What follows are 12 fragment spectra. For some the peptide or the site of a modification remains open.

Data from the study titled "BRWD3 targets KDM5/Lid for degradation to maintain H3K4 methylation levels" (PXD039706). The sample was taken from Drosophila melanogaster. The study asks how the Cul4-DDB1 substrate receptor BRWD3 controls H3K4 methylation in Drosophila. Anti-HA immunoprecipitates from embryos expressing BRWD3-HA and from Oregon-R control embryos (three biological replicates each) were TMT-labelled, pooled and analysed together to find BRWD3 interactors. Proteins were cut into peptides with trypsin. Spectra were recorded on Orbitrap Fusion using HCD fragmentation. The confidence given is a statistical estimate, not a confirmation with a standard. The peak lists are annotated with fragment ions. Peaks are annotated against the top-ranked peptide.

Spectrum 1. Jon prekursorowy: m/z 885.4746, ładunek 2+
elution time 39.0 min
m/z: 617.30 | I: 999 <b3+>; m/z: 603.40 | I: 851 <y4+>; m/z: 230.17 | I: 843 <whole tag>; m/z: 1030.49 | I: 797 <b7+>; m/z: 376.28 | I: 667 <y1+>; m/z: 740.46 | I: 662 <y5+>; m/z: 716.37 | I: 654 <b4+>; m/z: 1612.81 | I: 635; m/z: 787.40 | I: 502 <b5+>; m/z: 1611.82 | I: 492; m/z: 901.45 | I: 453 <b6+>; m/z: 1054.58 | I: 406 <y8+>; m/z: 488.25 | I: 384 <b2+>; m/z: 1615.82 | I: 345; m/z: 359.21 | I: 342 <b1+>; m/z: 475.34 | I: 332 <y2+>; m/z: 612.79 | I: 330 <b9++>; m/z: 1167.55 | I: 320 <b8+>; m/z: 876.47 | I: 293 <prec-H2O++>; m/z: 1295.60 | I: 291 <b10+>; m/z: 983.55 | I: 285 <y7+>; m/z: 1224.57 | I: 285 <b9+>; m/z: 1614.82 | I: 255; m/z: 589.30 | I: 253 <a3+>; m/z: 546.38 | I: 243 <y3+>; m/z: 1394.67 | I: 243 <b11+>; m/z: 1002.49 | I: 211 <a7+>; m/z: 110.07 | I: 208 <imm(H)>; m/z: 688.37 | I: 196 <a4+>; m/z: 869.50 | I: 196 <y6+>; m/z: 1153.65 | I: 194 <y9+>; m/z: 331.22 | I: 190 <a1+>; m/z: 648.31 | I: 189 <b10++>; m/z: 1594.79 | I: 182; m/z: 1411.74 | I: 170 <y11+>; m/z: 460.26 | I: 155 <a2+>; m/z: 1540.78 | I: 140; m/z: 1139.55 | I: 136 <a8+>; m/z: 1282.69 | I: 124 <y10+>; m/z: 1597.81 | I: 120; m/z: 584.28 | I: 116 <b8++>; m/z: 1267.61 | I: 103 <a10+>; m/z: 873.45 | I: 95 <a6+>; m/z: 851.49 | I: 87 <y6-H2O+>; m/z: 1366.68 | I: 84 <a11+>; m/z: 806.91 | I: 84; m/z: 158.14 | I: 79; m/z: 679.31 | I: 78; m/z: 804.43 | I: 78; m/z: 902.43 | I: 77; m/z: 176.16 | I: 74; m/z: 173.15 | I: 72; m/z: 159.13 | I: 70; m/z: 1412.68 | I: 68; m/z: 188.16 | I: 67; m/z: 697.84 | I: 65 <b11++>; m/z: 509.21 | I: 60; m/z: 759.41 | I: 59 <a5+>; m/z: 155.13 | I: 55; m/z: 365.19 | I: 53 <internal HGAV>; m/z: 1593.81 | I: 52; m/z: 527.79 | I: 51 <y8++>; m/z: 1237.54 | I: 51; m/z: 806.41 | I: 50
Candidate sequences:
* (+229.16)-EEEVANEHGAVK(+229.16) (very high)
Mods: a TMT 6/10/11-plex tag on the N-terminus and a TMT 6/10/11-plex tag on K12
Explained intensity: 80%
Backbone bonds with an ion: 11 of 11
Protein's organism: Drosophila melanogaster

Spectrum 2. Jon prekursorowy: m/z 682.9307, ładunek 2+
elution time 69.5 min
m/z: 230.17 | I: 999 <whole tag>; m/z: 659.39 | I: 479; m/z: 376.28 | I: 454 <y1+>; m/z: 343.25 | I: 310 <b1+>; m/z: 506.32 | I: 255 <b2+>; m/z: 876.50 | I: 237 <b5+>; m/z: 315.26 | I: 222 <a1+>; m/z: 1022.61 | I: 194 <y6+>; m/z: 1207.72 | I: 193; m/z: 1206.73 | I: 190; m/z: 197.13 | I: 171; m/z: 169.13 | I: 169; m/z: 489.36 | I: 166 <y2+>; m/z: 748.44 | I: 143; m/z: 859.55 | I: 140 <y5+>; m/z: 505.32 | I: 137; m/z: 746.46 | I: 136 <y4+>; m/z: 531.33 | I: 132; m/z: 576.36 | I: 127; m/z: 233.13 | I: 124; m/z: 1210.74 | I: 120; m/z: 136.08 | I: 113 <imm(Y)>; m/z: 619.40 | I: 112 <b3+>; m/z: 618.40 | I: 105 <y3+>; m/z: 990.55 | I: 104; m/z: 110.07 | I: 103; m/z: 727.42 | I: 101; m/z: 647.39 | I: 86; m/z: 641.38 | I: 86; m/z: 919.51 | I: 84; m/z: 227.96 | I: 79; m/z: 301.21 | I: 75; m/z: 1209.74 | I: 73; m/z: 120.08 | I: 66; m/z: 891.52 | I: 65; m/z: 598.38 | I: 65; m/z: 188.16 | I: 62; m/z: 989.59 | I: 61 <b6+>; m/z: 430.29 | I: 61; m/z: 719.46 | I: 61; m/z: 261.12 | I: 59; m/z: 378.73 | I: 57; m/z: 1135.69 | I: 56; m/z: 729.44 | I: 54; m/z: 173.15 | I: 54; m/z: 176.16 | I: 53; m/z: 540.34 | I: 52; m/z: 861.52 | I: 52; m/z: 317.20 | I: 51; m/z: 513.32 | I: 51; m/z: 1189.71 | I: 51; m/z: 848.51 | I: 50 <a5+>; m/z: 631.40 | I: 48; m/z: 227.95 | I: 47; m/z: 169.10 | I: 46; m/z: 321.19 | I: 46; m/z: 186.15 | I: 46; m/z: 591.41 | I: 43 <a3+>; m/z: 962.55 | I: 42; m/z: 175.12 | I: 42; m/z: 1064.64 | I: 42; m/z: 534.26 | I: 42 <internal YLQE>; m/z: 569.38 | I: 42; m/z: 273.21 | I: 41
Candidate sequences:
* (+229.16)-IYLQEIK(+229.16) (very high)
Mods: a TMT 6/10/11-plex tag on the N-terminus and a TMT 6/10/11-plex tag on K7
Explained intensity: 46%
Backbone bonds with an ion: 6 of 6
Protein's organism: Drosophila melanogaster

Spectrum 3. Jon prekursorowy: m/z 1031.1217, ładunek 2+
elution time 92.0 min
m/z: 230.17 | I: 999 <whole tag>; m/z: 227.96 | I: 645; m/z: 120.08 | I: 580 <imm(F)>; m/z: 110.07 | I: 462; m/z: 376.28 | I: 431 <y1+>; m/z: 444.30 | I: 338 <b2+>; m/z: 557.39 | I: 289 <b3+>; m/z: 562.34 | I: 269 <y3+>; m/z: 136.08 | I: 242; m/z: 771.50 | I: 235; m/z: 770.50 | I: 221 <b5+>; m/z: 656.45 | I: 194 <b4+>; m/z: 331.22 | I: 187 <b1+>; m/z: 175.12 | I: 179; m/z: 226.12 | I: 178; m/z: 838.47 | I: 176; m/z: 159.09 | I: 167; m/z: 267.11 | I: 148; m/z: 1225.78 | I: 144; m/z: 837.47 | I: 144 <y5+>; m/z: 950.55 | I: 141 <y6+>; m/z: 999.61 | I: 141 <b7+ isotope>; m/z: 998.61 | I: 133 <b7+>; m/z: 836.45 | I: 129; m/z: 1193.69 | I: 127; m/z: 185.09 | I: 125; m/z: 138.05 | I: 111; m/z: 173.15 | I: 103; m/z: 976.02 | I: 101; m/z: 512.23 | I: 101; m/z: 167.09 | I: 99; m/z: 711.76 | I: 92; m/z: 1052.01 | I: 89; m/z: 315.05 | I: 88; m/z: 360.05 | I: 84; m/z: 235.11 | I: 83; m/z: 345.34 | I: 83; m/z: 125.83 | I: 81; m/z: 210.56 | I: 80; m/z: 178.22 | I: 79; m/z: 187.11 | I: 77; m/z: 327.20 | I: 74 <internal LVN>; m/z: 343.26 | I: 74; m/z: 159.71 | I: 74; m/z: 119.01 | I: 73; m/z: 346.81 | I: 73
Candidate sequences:
* (+229.16)-TILVNVELIQFGEK(+229.16) (very high)
Mods: a TMT 6/10/11-plex tag on the N-terminus and a TMT 6/10/11-plex tag on K14
Explained intensity: 47%
Backbone bonds with an ion: 10 of 13
Protein's organism: Drosophila melanogaster

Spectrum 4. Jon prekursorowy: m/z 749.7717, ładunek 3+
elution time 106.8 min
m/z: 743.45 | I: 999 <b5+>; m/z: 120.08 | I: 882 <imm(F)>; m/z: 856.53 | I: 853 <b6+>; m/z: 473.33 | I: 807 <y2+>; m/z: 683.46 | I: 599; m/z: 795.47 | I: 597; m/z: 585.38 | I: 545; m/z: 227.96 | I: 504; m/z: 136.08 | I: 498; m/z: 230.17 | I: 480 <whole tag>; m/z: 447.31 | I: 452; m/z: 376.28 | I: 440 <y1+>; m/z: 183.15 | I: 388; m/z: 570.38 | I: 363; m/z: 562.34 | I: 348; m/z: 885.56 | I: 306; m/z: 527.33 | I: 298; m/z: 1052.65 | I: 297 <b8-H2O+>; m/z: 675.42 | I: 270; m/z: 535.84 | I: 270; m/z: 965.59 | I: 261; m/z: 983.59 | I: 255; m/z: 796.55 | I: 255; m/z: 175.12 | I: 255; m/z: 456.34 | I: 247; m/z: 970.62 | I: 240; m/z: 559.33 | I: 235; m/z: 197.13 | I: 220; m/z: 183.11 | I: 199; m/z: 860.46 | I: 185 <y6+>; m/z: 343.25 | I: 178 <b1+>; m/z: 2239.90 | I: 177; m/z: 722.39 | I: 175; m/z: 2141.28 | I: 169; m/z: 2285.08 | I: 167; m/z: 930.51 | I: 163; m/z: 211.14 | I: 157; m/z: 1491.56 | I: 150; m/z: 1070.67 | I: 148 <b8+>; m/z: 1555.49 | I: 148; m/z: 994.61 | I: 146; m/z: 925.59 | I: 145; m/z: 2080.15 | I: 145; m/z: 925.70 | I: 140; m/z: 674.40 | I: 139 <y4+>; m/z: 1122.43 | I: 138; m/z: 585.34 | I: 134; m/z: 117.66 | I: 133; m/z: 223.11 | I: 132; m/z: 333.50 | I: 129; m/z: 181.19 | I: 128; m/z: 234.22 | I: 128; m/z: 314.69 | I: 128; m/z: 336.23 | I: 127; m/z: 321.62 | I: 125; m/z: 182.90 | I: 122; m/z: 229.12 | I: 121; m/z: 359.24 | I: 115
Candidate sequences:
* (+229.16)-LTALDLITFVAGESNPK(+229.16) (very high)
Mods: a TMT 6/10/11-plex tag on the N-terminus and a TMT 6/10/11-plex tag on K17
Explained intensity: 33%
Backbone bonds with an ion: 8 of 16
Protein's organism: Drosophila melanogaster

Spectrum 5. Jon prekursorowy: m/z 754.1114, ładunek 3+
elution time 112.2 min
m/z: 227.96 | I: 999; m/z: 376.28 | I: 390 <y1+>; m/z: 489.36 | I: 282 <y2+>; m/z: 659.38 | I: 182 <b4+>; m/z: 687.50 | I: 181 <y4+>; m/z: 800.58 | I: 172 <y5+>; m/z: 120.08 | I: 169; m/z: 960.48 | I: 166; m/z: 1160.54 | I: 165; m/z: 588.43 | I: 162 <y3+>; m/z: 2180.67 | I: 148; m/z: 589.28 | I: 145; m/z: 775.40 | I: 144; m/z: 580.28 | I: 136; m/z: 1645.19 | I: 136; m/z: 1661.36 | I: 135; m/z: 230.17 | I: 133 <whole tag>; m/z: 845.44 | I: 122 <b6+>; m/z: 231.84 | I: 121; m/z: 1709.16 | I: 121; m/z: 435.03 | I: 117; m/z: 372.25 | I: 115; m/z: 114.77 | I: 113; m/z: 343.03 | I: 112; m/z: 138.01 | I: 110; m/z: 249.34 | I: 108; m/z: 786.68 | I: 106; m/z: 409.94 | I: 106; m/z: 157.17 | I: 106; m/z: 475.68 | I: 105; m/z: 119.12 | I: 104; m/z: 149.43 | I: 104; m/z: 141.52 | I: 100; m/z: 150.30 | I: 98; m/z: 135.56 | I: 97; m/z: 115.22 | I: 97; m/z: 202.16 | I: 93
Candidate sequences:
* (+229.16)-GC(+57.02)IVDANMSVLALVVLK(+229.16) (high)
Mods: a TMT 6/10/11-plex tag on the N-terminus, carbamidomethylation on C2 and a TMT 6/10/11-plex tag on K17
Explained intensity: 27%
Backbone bonds with an ion: 7 of 16

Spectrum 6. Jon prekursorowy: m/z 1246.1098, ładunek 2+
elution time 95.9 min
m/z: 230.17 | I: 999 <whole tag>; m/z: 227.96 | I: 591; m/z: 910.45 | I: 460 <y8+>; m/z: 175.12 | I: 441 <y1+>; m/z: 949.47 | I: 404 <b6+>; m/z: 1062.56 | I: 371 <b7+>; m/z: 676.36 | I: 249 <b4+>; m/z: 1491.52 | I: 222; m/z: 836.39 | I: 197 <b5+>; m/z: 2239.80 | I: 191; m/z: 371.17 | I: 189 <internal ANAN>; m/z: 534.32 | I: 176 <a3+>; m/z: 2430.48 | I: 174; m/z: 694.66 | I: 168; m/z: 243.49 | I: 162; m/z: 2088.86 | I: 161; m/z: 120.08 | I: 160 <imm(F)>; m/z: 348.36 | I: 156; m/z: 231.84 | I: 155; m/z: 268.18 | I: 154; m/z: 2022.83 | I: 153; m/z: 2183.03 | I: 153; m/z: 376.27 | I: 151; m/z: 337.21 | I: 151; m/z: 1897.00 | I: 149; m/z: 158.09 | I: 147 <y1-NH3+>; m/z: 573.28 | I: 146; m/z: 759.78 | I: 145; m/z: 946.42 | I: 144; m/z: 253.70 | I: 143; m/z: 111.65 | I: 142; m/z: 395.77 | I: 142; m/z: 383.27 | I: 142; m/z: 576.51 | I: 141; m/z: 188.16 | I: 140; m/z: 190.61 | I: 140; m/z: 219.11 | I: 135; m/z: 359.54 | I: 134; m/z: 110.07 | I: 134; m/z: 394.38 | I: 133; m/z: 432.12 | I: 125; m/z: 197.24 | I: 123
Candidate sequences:
* (+229.16)-FGQNC(+57.02)LIQFEDFANANAFR (high)
Mods: a TMT 6/10/11-plex tag on the N-terminus and carbamidomethylation on C5
Explained intensity: 43%
Backbone bonds with an ion: 6 of 18

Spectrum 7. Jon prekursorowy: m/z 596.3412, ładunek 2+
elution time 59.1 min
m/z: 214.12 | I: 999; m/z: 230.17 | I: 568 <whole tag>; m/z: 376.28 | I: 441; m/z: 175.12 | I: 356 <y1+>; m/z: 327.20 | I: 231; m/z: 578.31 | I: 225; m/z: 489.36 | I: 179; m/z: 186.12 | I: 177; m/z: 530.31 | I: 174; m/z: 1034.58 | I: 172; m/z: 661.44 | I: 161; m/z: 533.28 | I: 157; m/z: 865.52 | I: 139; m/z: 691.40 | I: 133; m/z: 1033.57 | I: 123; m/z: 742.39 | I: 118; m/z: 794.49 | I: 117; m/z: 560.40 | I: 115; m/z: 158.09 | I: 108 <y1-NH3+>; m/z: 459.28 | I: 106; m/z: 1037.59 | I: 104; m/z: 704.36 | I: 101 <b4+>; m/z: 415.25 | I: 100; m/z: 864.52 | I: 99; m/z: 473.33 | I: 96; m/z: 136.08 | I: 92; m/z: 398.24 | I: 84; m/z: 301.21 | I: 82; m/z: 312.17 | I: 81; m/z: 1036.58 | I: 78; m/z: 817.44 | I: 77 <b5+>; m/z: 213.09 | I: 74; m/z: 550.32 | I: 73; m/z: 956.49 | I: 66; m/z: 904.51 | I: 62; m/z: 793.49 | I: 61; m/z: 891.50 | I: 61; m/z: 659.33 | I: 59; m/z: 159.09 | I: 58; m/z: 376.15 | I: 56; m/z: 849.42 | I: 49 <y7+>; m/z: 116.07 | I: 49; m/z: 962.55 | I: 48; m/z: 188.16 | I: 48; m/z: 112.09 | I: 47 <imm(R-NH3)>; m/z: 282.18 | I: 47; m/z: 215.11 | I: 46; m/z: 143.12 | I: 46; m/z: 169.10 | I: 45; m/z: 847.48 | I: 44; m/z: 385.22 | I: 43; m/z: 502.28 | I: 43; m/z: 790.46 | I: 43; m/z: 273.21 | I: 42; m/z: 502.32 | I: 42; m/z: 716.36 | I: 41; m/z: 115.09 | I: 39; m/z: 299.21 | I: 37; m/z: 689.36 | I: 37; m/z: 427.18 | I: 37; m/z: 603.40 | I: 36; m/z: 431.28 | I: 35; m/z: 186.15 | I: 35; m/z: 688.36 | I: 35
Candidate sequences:
* (+229.16)-LNC(+57.02)SLLSR (moderate)

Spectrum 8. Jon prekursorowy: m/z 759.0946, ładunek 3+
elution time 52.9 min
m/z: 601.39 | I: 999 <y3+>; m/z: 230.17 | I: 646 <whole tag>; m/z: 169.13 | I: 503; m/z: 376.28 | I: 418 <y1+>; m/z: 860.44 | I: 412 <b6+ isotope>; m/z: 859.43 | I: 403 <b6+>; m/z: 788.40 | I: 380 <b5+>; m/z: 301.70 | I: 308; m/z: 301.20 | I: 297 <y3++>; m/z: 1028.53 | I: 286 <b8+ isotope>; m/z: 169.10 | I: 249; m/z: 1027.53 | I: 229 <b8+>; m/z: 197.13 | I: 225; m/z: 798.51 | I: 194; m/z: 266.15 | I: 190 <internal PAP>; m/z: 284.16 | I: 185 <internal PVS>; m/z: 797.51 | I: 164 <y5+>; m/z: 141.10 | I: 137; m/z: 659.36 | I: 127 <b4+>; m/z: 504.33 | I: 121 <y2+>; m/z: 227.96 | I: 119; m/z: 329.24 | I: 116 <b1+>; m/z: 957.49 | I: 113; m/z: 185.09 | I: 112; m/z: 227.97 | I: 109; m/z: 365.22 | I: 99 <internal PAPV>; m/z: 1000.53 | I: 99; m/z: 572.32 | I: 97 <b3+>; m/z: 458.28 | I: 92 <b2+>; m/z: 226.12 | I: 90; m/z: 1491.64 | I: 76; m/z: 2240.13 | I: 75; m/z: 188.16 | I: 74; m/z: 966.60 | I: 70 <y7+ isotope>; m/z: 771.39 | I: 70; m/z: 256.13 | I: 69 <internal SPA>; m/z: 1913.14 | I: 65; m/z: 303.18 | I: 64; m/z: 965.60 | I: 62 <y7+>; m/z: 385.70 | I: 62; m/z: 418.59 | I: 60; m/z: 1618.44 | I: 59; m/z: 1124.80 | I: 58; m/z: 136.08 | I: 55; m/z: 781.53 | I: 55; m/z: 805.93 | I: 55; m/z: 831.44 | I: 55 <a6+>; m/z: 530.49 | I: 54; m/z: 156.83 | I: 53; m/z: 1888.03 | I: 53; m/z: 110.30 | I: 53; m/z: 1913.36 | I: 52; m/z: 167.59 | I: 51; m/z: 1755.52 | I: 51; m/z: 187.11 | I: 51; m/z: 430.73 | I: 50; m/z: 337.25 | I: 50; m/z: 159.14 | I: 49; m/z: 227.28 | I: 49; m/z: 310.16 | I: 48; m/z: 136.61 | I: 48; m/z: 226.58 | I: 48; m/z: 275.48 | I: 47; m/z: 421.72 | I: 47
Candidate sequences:
* (+229.16)-VENSEAPAPVSPAPVPQK(+229.16) (very high)
Mods: a TMT 6/10/11-plex tag on the N-terminus and a TMT 6/10/11-plex tag on K18
Explained intensity: 58%
Backbone bonds with an ion: 12 of 17
Protein's organism: Drosophila melanogaster

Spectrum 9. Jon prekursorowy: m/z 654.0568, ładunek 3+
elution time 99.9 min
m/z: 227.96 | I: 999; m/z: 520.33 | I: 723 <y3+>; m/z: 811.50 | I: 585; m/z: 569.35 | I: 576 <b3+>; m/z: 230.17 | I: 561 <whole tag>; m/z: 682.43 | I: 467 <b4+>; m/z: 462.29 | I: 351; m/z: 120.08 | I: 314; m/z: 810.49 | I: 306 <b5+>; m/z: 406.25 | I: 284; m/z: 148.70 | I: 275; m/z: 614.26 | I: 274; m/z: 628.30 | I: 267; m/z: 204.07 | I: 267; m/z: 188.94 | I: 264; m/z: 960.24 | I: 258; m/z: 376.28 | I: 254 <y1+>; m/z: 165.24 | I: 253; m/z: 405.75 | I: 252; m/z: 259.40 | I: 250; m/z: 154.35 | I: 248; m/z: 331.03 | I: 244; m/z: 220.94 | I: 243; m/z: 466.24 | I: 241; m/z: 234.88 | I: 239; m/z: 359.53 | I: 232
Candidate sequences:
* (+229.16)-EPLIQIAMTTLGSK(+229.16) (high)
Mods: a TMT 6/10/11-plex tag on the N-terminus and a TMT 6/10/11-plex tag on K14
Explained intensity: 31%
Backbone bonds with an ion: 5 of 13

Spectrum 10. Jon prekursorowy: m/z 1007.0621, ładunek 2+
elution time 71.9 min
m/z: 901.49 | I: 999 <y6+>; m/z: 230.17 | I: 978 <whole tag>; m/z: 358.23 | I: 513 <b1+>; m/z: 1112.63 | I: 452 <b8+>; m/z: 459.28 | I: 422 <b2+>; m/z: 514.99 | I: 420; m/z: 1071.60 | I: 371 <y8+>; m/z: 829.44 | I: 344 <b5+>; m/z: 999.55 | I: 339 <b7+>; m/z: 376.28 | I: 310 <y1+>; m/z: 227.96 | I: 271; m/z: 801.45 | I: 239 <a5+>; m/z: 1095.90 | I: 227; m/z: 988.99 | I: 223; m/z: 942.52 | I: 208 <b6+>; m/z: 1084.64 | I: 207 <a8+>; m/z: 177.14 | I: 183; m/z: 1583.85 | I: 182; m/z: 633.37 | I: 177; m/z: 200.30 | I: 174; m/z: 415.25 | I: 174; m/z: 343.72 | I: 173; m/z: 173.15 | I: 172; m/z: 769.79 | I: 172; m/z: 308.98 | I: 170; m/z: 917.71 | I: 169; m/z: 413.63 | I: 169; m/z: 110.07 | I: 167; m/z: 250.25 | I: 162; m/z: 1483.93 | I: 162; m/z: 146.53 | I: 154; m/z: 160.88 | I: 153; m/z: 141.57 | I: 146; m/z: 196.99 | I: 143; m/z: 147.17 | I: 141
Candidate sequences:
* (+229.16)-QTPSWLGLPNNAEK(+229.16) (very high)
Mods: a TMT 6/10/11-plex tag on the N-terminus and a TMT 6/10/11-plex tag on K14
Explained intensity: 56%
Backbone bonds with an ion: 7 of 13
Protein's organism: Drosophila melanogaster

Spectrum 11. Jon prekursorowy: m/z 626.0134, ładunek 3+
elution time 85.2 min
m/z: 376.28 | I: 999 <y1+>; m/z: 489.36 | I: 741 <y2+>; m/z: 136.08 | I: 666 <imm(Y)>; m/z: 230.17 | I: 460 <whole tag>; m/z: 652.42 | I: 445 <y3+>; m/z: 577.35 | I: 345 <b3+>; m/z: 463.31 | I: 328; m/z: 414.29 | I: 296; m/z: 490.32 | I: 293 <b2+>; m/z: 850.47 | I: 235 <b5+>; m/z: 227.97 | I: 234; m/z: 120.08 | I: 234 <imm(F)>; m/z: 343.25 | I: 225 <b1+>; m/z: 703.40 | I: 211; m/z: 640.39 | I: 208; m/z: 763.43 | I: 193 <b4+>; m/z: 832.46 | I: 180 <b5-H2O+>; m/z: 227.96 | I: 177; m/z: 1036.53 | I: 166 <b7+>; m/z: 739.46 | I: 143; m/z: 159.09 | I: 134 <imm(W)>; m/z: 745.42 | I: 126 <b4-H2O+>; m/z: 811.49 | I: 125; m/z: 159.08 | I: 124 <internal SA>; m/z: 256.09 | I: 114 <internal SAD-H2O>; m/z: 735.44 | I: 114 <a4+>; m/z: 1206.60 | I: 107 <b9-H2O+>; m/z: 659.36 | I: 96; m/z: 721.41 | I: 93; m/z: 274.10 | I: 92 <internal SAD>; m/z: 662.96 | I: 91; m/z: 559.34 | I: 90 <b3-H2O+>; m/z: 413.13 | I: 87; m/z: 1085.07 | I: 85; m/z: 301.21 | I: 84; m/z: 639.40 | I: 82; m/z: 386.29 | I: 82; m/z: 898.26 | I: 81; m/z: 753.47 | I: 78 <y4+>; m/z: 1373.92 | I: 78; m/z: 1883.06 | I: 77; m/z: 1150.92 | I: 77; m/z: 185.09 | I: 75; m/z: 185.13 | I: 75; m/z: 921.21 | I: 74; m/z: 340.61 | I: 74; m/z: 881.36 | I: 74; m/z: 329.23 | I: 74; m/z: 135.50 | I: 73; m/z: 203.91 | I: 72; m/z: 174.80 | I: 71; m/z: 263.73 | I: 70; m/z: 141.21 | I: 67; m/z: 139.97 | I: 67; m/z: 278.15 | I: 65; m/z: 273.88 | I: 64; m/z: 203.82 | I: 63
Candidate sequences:
* (+229.16)-LFSWSADSTYIK(+229.16) (very high)
Mods: a TMT 6/10/11-plex tag on the N-terminus and a TMT 6/10/11-plex tag on K12
Explained intensity: 62%
Backbone bonds with an ion: 10 of 11

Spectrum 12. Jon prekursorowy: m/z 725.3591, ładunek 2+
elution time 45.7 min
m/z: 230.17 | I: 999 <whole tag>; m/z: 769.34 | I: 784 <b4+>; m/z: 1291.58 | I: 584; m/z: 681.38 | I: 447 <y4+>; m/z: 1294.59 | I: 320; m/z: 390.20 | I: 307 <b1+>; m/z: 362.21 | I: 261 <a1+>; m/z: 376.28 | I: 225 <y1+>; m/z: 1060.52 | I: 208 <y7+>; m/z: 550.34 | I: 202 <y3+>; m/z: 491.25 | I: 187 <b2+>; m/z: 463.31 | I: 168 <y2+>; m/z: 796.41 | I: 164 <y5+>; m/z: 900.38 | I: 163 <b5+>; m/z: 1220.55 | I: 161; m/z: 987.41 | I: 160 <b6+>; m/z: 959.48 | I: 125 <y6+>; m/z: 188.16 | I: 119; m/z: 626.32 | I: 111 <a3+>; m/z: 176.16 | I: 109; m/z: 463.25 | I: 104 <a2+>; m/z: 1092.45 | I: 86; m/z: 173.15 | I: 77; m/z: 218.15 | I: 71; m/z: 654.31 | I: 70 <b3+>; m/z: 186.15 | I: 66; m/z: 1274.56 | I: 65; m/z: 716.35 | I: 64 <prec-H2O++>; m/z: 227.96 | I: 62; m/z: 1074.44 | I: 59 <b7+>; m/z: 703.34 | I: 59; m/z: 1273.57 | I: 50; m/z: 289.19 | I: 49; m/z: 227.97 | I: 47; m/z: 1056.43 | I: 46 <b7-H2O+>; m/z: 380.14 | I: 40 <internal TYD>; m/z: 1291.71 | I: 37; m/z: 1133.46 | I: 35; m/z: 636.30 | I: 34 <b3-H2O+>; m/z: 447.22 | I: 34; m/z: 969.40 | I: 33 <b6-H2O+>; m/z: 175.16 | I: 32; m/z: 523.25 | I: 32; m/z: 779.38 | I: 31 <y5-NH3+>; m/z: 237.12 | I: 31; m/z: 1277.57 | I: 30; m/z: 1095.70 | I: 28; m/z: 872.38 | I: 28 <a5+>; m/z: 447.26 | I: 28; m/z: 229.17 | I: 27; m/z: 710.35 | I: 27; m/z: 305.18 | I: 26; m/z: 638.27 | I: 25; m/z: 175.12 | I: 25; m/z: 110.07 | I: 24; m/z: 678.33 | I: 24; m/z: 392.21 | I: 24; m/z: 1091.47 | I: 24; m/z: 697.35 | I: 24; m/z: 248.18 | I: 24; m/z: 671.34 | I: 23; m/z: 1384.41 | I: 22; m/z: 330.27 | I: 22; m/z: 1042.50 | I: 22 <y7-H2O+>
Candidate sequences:
* (+229.16)-C(+57.02)TYDMSSK(+229.16) (very high)
Mods: a TMT 6/10/11-plex tag on the N-terminus, carbamidomethylation on C1 and a TMT 6/10/11-plex tag on K8
Explained intensity: 66%
Backbone bonds with an ion: 7 of 7